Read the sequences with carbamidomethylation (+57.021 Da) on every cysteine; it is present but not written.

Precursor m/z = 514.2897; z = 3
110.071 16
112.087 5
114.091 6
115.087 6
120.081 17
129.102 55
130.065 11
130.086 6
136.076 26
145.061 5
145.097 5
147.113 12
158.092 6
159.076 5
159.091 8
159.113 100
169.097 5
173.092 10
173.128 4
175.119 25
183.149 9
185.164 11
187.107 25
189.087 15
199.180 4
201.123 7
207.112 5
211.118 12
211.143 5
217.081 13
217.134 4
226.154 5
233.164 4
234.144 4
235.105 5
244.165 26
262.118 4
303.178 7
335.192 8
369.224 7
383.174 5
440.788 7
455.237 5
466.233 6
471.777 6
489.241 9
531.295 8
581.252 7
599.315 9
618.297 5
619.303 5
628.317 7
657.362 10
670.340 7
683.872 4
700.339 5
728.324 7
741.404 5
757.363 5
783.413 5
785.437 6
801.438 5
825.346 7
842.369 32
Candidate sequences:
1. ARLEEALLRGEGAR (prob. 90%)
Modifications: none | Theoretical neutral mass: 1539.8481 Da | Mass error: -0.6 ppm | From protein: Dedicator of cytokinesis protein 8 (DOCK8, Q8NF50) | Position in protein: 1362-1375 | Species: Homo sapiens | Residues the ladder does not order: A1-R2, L3-E5, A6-R9, G10-E11, G12-A13
Explained peaks:
y_1	175.119
b_2-17	211.118
y_12^2	657.362
b_5	599.315
y_5	489.241
y_3	303.178
y_6-17	628.317
y_9^2	471.777
y_1-17	158.092
y_7-17	741.404
Imm-R-17	112.087
b_13^2	683.872

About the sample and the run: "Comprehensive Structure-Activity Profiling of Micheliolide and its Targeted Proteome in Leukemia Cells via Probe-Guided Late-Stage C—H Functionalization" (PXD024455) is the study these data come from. Species of origin: Homo sapiens. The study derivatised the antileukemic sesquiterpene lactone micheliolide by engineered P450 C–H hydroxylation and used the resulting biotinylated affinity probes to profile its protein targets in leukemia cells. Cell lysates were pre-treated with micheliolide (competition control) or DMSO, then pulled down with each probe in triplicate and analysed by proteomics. The proteins had been digested by trypsin. Recorded with HCD fragmentation (instrument: Q Exactive Plus).